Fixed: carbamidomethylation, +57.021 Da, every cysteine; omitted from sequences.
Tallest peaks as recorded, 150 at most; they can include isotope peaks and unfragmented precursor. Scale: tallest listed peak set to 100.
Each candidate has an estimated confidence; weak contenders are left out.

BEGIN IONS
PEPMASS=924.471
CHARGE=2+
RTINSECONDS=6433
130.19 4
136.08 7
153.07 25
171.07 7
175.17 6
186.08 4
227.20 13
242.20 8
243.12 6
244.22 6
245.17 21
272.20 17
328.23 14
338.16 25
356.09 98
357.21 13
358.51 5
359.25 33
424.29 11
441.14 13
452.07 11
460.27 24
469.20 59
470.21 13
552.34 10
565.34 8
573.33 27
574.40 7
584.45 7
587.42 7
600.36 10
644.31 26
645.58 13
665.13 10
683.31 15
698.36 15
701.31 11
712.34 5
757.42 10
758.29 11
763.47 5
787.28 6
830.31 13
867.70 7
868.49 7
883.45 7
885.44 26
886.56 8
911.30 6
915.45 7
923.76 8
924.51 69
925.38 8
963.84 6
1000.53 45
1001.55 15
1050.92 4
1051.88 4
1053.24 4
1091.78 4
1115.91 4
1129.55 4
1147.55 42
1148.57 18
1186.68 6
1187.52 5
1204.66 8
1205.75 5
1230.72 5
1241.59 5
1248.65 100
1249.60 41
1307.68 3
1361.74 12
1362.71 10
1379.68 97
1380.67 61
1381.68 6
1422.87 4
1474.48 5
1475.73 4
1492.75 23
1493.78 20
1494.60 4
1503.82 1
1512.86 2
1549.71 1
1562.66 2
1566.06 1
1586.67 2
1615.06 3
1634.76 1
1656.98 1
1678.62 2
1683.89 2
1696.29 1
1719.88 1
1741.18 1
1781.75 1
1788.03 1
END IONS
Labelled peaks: 175.17 y1+ | 272.20 y2+ | 359.25 y3+ | 460.27 y4+ | 573.33 y5+ | 644.31 y6+ | 757.42 y7+ | 885.44 y8+ | 1000.53 y9+ | 1147.55 y10+ | 1248.65 y11+ | 1379.68 y12+ | 1492.75 y13+ | 171.07 b2+ | 356.09 b4+ | 469.20 b5+ | 600.36 b6+ | 701.31 b7+ | 1204.66 b11+ | 1129.55 y10-H2O+ | 565.34 y10-H2O++ | 1230.72 y11-H2O+ | 1361.74 y12-H2O+ | 153.07 b2-H2O+ | 338.16 b4-H2O+ | 452.07 b5-NH3+ | 683.31 b7-H2O+ | 1186.68 b11-H2O+ | 328.23 a4+ | 441.14 a5+ | 830.31 b8-H2O+ or y15-H2O++ | 915.45 prec-H2O++ | 357.21 b4+ 13C | 470.21 b5+ 13C | 886.56 y8+ 13C | 1001.55 y9+ 13C | 1148.57 y10+ 13C | 1205.75 b11+ 13C | 1249.60 y11+ 13C | 1362.71 y12-H2O+ 13C | 1380.67 y12+ 13C | 1493.78 y13+ 13C
Candidates: {"(+42.01)-AGGQIMTFDQLALTSPR": "60%"}
Measured neutral mass: 1846.927 Da

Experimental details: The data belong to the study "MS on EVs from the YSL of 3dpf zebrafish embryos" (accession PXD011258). Species of origin: Danio rerio. Sample conditions: material: extracellular vesicles. The proteins were cleaved with trypsin. The mass spectrometer used was LTQ Orbitrap, with HCD as the fragmentation method. Low-resolution MS/MS; allow 0.5 m/z on fragment masses.